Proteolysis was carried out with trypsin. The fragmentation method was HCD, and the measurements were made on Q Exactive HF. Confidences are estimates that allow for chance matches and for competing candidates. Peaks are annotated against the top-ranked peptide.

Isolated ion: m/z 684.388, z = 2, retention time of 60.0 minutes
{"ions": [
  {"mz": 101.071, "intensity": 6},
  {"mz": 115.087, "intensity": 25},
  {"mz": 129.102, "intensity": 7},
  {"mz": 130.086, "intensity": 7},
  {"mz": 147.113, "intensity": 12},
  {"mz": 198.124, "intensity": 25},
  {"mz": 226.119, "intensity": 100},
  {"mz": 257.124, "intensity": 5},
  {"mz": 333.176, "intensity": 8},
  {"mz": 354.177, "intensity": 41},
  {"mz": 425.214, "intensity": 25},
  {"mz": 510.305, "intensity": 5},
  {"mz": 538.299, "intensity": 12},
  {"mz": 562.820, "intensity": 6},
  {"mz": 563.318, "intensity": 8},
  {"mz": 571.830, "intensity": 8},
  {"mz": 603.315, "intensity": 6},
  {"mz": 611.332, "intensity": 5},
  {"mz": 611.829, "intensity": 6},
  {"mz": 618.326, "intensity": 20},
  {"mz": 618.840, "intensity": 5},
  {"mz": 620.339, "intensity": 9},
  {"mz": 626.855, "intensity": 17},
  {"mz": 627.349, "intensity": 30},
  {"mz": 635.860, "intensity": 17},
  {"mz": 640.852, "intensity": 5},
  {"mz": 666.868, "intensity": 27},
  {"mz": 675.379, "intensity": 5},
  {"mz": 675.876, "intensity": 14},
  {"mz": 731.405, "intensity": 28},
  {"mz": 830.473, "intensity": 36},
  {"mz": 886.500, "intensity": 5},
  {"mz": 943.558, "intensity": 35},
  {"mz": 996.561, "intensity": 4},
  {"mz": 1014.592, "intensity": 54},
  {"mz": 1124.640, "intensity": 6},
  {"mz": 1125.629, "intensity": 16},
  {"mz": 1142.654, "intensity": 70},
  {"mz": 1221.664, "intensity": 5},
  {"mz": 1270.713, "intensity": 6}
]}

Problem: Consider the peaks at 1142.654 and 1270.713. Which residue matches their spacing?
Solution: The two peaks differ by 128.059; this matches glutamine (Q), residue mass 128.059.

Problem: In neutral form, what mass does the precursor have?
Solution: 1366.761 Da, from (m/z − 1.00728) × 2.

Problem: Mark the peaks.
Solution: {"immonium Q": 101.071, "y1-H2O": 129.102, "y1-NH3": 130.086, "y1": 147.113, "a2": 198.124, "b2": 226.119, "internal-QQ": 257.124, "y3": 333.176, "b3": 354.177, "b4": 425.214, "a5": 510.305, "b5": 538.299, "y10-H2O²⁺": 562.820, "y10-NH3²⁺": 563.318, "y10²⁺": 571.830, "b11²⁺": 611.332, "b11²⁺ 13C": 611.829, "y5": 618.326, "b6-NH3": 620.339, "y11-H2O²⁺": 626.855, "y11-NH3²⁺": 627.349, "y11²⁺": 635.860, "precursor-H2O²⁺": 675.379, "precursor-NH3²⁺": 675.876, "y6": 731.405, "y7": 830.473, "y8": 943.558, "y9": 1014.592, "y10-H2O": 1124.640, "y10-NH3": 1125.629, "y10": 1142.654, "b11": 1221.664, "y11": 1270.713}

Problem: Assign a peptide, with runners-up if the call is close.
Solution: PQQALVIREGEK
Confidence in the match: confident, 99%

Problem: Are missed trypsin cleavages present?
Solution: Count: 1. Location: after R8.